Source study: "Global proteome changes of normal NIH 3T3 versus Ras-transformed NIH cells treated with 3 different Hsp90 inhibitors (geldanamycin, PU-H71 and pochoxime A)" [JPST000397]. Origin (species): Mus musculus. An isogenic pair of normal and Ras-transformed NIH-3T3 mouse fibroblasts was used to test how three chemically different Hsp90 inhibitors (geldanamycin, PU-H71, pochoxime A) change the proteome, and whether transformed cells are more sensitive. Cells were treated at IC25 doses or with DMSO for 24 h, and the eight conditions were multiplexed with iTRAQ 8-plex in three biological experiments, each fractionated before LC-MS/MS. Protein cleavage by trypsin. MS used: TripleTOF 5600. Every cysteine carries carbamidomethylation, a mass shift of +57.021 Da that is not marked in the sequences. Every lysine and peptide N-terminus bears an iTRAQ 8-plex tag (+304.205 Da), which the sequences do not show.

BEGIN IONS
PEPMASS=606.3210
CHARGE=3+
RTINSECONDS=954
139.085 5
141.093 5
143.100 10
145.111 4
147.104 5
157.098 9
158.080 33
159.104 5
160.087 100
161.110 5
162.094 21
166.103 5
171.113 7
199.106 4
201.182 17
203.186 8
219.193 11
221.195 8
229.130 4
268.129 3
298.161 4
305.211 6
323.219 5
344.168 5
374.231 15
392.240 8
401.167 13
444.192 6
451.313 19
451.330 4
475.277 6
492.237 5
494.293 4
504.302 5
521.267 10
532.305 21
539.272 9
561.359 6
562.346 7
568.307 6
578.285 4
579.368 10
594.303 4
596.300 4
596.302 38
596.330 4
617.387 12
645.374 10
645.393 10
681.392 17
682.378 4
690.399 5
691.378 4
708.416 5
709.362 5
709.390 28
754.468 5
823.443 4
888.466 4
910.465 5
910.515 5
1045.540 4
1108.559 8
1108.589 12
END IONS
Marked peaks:
451.313 y(1)+
579.368 y(2)+
708.416 y(3)+
823.443 y(4)+
910.465 y(5)+
1108.589 y(7)+
392.240 b(1)+
539.272 b(2)+
596.302 b(3)+
709.390 b(4)+
561.359 y(2)-H2O+
562.346 y(2)-NH3+
690.399 y(3)-H2O+
475.277 b(2)-CH4SO+
521.267 b(2)-H2O+
578.285 b(3)-H2O+
691.378 b(4)-H2O+
1045.540 b(8)-CH4SO+
568.307 a(3)+
401.167 int(PTSD)
305.211 cleaved tag
Assignment: SM[Oxidation]GLPTSDEQK
P(correct): 0.99
Other contenders: -
Molecular formula: C62[13C]14H129N19[15N]2O27S; Error: -4.7 ppm; Share of listed intensity explained: 33%; Cleavages seen: 9 of 10; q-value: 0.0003; Taxon: Mus musculus; Measured neutral mass: 1815.941 Da; Residues the ladder does not order: P5-T6